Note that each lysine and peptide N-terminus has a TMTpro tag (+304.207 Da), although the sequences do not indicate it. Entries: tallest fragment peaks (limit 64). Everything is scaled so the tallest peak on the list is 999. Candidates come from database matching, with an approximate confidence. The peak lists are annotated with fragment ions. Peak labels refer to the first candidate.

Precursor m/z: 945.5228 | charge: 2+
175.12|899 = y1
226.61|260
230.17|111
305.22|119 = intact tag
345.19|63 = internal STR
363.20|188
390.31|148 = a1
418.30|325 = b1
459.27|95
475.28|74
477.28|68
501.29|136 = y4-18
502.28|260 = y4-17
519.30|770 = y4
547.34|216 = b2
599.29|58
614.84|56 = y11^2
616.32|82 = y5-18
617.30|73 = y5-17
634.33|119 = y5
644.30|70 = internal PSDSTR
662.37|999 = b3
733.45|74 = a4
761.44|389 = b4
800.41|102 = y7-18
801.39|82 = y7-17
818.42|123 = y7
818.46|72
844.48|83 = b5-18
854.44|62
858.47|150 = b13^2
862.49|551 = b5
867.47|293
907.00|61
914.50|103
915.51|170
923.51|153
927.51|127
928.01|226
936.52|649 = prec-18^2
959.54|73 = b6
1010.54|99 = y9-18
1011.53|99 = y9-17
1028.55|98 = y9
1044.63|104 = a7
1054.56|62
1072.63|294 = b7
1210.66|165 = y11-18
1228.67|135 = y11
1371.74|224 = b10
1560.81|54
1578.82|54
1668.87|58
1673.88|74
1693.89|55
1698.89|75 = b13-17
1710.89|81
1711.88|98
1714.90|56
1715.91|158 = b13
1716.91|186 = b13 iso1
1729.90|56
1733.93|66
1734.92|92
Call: IEDVTPIPSDSTRR
ID confidence: confident
Also possible: none
Chemical formula: C74[13C]7H137N21[15N]2O28
Share of listed intensity explained: 74%
Backbone bonds with an ion: 10 of 13
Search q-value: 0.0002
Protein's organism: Mus musculus

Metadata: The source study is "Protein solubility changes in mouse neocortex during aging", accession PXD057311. Sample source (organism): Mus musculus. Neocortex tissue fractions run on short gels, in-gel trypsin digestion, TMT 18-plex labelling, pooling, basic pH reverse phase fractionation, nano C18 LC-MS/MS (90 min gradient) in data-dependent HCD mode on an Orbitrap. Sample details: run type: fraction series; material: neocortex; fraction: basic pH fraction 54. Proteins were digested with trypsin. Run on Orbitrap Exploris 480, fragmented with HCD.